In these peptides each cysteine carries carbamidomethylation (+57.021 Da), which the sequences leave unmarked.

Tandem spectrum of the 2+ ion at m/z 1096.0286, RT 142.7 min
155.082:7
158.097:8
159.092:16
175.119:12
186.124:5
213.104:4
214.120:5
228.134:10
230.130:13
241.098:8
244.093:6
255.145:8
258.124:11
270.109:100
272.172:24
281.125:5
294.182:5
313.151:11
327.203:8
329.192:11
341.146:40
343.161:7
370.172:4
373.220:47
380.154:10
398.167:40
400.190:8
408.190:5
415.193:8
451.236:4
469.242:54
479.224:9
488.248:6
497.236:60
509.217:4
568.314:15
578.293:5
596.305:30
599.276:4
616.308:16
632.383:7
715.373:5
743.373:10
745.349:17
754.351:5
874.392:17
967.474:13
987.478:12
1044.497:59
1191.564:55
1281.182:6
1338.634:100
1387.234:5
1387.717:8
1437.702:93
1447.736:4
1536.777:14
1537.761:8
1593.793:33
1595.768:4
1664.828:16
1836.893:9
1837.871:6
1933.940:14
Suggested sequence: WAPGDAGVVFFGLEEQDTPR
Probability correct: 99%
PTMs: none
Monoisotopic mass: 2190.0382 Da
Share of listed intensity explained: 77%
Bonds covered: 17 of 19
Source protein: acylaminoacyl-peptidase (dpf-5, Q9TYX1)
Residues: 250-269
Organism: Caenorhabditis elegans
Measured neutral mass: 2190.043 Da
Peak identities:
ion	m/z
y1	175.12
y2	272.17
y3	373.22
y4	488.25
y5	616.31
y6	745.35
y7	874.39
y8	987.48
y9	1044.50
y10	1191.56
y11	1338.63
y12	1437.70
y13	1536.78
y14	1593.79
y15	1664.83
y17	1836.89
y18	1933.94
y18²⁺	967.47
b2	258.12
b8	754.35
y2-NH3	255.15
y5-NH3	599.28
b5-H2O	509.22
a2	230.13
internal PG	155.08
internal AGV	228.13
internal QD	244.09
internal PGD	270.11
internal AGVV	327.20
internal APGD	341.15
internal DAGV	343.16
internal PGDAG	398.17
internal VFFG	451.24
internal PGDAGV	497.24
imm(W)	159.09

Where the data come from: Species listed for the study: Caenorhabditis elegans and Homo sapiens. Digested with trypsin. Spectra from Q Exactive HF, fragmentation method HCD.